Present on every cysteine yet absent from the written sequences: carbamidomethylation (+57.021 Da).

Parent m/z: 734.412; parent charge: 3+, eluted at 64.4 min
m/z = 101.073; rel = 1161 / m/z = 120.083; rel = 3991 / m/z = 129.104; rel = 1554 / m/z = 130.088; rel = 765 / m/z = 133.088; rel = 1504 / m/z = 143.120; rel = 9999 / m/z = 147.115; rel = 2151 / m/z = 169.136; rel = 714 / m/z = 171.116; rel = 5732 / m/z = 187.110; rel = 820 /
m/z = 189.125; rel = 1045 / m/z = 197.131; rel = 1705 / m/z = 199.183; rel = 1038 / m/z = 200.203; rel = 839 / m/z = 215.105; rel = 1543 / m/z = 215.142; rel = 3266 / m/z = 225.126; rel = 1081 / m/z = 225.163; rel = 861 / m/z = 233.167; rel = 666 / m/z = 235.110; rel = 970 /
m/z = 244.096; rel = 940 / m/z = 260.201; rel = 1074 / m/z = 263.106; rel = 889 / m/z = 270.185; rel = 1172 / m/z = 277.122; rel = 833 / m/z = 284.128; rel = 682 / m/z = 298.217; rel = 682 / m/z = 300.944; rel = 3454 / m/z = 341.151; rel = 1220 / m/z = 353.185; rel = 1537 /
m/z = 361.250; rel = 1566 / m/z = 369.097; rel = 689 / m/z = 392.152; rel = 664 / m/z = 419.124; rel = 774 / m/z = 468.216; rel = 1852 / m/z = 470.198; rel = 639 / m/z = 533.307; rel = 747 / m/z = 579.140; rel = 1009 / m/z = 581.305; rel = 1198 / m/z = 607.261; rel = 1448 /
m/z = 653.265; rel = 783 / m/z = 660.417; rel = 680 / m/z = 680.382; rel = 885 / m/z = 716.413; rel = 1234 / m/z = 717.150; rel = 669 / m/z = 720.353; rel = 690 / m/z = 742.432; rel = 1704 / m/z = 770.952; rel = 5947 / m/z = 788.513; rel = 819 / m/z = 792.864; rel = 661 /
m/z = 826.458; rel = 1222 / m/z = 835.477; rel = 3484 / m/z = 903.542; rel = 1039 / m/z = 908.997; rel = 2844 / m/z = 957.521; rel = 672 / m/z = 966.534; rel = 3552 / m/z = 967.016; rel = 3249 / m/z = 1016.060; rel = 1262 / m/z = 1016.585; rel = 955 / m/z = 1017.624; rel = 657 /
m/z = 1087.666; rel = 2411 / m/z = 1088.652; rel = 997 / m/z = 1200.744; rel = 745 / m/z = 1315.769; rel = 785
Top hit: GIVDFEGPADIALDKWITLK (99%)
Mods: none; Formula: C103H161N23O30; Bonds covered: 15 of 19; Precursor neutral mass: 2200.214 Da
Ion assignments:
120.083	imm F
129.104	y1-18
130.088	y1-17
143.120	a2
147.115	y1
171.116	b2
187.110	internal-VD-28
197.131	internal-IT-18
215.105	internal-VD
215.142	internal-IT
235.110	internal-DF-28
260.201	y2
263.106	internal-DF
270.185	b3
277.122	internal-FE
284.128	internal-EGP
298.217	internal-IAL
341.151	internal-GPAD
361.250	y3
392.152	internal-DFE
660.417	y5
742.432	y13(2+)
770.952	y14(2+)
788.513	y6
826.458	y15-18(2+)
835.477	y15(2+)
903.542	y7
908.997	y16(2+)
957.521	y17-18(2+)
966.534	y17(2+)
1016.060	y18(2+)
1087.666	y9
1200.744	y10
1315.769	y11

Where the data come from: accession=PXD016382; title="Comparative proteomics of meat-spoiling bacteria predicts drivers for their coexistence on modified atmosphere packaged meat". Sample details: material: bacterial cells; medium: meat simulation medium; time: exponential growth phase. Enzyme used for proteolysis: trypsin. Run on Q Exactive HF-X, fragmented with HCD.